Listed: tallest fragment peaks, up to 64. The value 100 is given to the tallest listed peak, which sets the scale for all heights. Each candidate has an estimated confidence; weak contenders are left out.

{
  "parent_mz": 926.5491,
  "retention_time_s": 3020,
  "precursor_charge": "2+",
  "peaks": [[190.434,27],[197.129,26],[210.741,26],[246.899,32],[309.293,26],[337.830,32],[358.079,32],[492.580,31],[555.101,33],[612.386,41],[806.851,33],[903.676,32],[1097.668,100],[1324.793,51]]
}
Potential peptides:
#1 VVTDLNIGTTILGAPIVR	0.60
#2 none of these	0.40
Assignments: {"612.386": "y(6)", "1097.668": "y(11)", "1324.793": "y(13)"}

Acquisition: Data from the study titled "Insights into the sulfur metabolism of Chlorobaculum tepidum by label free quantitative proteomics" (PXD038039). This sample is of Chlorobaculum tepidum TLS origin. Recorded for this sample: material: extracellular sulfur globules; time: 20 hours post incubation. Protease used: trypsin. Method used for fragmentation: HCD.